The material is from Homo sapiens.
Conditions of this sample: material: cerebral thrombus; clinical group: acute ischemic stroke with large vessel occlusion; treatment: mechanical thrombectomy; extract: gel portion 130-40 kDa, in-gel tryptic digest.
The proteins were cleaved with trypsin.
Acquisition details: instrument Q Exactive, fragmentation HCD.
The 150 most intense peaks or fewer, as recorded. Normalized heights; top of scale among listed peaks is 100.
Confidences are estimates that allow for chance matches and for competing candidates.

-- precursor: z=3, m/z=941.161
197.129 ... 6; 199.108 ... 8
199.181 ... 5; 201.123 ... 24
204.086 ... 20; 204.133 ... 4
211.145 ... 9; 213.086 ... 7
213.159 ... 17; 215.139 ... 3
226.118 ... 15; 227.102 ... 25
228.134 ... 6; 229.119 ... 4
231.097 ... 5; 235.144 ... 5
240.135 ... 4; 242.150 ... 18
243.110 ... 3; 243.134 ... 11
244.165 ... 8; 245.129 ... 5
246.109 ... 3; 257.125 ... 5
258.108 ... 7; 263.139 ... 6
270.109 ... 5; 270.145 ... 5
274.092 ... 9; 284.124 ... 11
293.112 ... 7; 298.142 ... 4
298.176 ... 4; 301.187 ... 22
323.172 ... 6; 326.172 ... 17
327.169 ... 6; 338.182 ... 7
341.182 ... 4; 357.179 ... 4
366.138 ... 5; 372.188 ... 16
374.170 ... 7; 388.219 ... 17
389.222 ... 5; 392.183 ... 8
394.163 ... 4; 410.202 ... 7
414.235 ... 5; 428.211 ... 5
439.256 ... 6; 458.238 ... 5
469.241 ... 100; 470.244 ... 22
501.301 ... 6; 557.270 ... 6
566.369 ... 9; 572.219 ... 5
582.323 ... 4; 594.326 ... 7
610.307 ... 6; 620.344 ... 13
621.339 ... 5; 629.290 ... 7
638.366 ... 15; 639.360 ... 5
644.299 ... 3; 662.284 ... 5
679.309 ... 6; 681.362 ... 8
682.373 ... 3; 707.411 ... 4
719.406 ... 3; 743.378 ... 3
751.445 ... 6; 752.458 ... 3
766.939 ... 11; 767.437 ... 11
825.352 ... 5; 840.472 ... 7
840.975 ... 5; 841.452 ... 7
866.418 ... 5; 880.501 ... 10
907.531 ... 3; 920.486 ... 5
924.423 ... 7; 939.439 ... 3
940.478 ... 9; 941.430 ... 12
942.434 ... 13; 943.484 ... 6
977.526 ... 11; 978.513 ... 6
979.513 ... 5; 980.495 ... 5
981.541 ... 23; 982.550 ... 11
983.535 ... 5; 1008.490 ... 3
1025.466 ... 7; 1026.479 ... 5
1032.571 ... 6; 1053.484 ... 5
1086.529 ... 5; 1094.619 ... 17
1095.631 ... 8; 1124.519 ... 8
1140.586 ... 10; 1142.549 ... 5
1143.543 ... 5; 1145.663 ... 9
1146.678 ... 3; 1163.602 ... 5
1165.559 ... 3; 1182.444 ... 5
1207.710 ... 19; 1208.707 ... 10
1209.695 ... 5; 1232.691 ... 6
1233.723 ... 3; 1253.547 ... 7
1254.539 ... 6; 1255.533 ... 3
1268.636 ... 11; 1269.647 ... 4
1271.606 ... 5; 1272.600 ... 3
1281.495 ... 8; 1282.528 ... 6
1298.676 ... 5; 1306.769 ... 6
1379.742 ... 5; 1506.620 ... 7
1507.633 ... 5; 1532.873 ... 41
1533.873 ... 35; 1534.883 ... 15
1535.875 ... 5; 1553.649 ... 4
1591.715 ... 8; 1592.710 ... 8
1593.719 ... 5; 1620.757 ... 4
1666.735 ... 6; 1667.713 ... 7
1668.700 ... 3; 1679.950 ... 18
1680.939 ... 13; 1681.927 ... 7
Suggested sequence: SLSGTFGTEYVFPEVLLTEIHLSPGK
Conf.: 99%
PTMs: none | Intensity explained: 39% | Bond coverage: 14 of 25 | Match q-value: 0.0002 | Species: Homo sapiens | Observed mass: 2820.461 Da | Residues whose order the peaks leave open: S1-L2, S3-V11, P13-E14, G25-K26
Fragment assignments:
ion	m/z
b2	201.12
y2	204.13
y5-H2O 2+	242.15
internal SGT	246.11
b3-H2O	270.15
internal LSP	298.18
y3	301.19
internal PEV	326.17
b4-H2O	327.17
internal HLS	338.18
internal FPE	374.17
y4	388.22
y4 isotope	389.22
internal EYV	392.18
internal TEY	394.16
b5-H2O	428.21
internal PEVL	439.26
y5	501.30
y6-H2O	620.34
y6-NH3	621.34
y6	638.37
y7	751.45
y14 2+	766.94
y14 2+ isotope	767.44
y15 2+	840.47
y15 2+ isotope	840.98
y8	880.50
y9	981.54
y9 isotope	982.55
b10-H2O	1025.47
b10-H2O isotope	1026.48
y10	1094.62
y10 isotope	1095.63
b11-H2O	1124.52
b11	1142.55
b11 isotope	1143.54
y11	1207.71
y11 isotope	1208.71
b12-H2O	1271.61
b12-H2O isotope	1272.60
y12	1306.77
y14	1532.87
y14 isotope	1533.87
y14 2nd isotope	1534.88
y14 3rd isotope	1535.88
y15	1679.95